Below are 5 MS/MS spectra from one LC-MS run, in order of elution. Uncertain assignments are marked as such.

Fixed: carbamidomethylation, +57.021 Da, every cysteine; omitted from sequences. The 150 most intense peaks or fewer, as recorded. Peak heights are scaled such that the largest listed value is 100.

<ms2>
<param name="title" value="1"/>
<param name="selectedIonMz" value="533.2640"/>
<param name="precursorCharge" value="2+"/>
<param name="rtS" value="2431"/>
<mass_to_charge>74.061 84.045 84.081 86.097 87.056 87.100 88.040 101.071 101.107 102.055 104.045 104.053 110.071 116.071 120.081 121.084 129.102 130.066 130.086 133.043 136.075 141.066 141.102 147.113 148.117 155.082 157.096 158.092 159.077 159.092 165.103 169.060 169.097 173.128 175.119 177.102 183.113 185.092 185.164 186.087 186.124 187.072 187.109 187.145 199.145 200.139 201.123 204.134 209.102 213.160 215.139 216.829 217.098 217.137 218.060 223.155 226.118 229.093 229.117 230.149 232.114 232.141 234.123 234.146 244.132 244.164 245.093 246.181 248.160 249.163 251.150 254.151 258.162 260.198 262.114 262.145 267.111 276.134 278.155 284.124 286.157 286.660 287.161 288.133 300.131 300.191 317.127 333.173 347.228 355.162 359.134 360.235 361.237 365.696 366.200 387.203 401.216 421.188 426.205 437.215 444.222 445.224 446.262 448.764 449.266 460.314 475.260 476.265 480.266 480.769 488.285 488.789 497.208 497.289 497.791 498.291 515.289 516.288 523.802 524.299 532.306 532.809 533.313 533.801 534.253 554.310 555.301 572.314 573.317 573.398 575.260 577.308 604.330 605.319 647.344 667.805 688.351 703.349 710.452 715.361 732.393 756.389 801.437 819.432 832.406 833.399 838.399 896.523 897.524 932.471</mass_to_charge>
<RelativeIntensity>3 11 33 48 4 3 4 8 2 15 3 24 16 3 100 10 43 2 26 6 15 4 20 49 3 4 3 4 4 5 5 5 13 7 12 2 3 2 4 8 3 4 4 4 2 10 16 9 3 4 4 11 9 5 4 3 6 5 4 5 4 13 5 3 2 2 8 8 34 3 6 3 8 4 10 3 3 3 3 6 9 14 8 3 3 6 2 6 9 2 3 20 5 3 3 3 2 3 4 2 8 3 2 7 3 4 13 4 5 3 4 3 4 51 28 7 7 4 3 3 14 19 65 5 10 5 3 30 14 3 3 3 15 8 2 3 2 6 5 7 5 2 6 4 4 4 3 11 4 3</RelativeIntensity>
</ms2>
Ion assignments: nothing assigned
Hits: not identified

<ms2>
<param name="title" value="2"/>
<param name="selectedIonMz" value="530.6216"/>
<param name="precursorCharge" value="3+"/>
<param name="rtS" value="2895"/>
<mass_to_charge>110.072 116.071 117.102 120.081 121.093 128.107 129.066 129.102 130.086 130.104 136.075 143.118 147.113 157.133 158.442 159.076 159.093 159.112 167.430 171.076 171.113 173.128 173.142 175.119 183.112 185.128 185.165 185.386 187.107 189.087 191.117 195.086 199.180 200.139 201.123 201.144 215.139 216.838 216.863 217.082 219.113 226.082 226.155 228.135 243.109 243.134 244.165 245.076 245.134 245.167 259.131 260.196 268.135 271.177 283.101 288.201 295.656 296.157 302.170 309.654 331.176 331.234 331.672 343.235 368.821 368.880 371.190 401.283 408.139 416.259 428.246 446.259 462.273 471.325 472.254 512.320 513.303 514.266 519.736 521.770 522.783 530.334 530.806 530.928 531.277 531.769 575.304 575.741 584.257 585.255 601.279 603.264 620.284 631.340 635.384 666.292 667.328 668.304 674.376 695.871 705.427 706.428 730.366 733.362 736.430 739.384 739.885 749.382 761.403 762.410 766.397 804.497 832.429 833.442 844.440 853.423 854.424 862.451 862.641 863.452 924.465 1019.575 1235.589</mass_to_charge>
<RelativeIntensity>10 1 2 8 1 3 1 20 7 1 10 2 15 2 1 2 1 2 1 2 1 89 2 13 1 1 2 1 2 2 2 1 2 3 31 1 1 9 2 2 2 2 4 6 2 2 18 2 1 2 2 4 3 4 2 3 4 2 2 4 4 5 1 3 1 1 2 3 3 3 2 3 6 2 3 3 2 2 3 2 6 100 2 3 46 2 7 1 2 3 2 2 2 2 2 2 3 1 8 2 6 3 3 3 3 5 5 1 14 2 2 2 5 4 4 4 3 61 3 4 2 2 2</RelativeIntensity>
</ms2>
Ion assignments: nothing assigned
Hits: unassigned

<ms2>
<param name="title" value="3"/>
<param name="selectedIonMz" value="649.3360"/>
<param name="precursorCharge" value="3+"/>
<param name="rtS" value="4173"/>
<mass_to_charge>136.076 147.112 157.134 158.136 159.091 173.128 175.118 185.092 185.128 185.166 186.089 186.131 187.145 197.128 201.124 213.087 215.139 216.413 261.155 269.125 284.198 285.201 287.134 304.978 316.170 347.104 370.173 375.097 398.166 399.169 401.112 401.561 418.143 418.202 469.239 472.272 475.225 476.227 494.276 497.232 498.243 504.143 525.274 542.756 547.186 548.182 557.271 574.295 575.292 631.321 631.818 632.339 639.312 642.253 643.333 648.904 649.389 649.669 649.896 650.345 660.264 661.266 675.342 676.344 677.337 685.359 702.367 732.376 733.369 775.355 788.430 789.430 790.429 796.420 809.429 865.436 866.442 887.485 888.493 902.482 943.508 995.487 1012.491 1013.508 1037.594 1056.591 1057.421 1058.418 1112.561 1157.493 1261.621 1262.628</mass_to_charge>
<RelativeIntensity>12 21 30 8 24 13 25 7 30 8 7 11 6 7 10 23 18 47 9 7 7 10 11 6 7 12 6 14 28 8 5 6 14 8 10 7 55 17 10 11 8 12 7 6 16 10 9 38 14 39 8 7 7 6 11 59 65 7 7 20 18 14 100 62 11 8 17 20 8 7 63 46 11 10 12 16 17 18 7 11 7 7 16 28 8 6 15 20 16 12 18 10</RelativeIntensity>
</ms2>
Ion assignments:
| m/z | ion |
|---|---|
| 631.321 | y5 |
| 175.118 | y1 |
| 159.091 | imm. W |
| 732.376 | y6 |
| 1261.621 | y11 |
| 136.076 | imm. Y |
| 643.333 | precursor-H2O^3 |
| 902.482 | y8 |
| 494.276 | y4 |
| 1262.628 | y11 isotope |
| 685.359 | b5 |
| 525.274 | y9^2 |
| 316.170 | y5^2 |
| 542.756 | b9-NH3^2 |
Hits:
1. KWQELPDFGITHYGVR	likely

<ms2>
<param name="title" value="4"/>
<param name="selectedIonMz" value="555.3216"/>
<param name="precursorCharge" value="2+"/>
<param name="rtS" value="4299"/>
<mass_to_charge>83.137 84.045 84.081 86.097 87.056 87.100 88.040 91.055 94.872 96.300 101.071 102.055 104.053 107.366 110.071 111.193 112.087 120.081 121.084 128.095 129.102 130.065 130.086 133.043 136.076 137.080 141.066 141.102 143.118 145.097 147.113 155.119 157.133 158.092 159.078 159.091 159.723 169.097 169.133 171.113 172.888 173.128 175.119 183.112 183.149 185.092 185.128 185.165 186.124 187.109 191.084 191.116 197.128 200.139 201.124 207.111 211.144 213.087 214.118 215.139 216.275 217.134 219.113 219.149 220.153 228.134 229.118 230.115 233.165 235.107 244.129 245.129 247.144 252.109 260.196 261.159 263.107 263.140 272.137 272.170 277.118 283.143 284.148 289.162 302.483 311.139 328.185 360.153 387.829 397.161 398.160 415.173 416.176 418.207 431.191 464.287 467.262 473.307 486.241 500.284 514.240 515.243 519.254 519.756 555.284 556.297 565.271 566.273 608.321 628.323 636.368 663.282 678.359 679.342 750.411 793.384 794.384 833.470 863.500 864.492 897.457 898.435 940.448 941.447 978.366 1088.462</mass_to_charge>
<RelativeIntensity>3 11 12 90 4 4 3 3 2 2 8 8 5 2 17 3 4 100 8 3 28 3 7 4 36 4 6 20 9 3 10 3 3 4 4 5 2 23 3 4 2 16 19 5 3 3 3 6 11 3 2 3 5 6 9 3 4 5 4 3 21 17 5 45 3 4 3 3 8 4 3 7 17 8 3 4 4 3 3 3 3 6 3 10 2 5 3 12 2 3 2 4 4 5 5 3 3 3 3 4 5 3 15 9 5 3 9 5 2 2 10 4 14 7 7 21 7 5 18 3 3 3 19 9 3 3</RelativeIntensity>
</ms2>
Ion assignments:
| m/z | ion |
|---|---|
| 120.081 | imm. F |
| 86.097 | imm. L/I |
| 219.149 | a2 |
| 129.102 | y1-H2O |
| 863.500 | y8 |
| 247.144 | b2 |
| 84.081 | imm. K-NH3 |
| 147.113 | y1 |
| 636.368 | y6 |
| 121.084 | imm. F isotope |
| 750.411 | y7 |
| 130.086 | y1-NH3 |
| 87.100 | imm. L/I isotope |
| 87.056 | imm. N |
| 220.153 | a2 isotope |
| 260.196 | y2 |
| 464.287 | y4 |
| 230.115 | int. TAG |
Hits:
1. VFLNTAGFIK	likely
Probably mixed in: APFDLFENR, 2+, precursor 554.77. Ions: b2 169.097, y1 175.119, y2 289.162, y3 418.207, b4 431.191, y4 565.271, y5 678.359, y6 793.384, y7 940.448

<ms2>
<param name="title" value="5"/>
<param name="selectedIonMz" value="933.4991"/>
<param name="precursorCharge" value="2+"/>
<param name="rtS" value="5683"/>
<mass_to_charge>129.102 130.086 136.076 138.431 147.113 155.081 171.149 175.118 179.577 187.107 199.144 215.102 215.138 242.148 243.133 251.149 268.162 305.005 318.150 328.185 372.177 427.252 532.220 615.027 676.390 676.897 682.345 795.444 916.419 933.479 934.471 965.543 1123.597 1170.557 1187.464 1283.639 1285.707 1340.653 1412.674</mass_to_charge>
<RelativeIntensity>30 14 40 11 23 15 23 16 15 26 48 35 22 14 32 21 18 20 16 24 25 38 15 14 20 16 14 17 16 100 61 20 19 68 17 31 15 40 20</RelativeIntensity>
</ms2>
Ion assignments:
| m/z | ion |
|---|---|
| 199.144 | b2 |
| 1340.653 | y13 |
| 427.252 | b4 |
| 1283.639 | y12 |
| 129.102 | y1-H2O |
| 328.185 | int. VLD |
| 171.149 | a2 |
| 147.113 | y1 |
| 965.543 | y9 |
| 1123.597 | y11 |
| 795.444 | y7 |
| 130.086 | y1-NH3 |
| 682.345 | y6 |
Hits:
1. VVLDVGCGTGILSMFAVK	probable
Precursor error: +2.4 ppm

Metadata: Proteins were cut into peptides with trypsin. The spectra come from Q Exactive HF-X, and fragmentation was by HCD.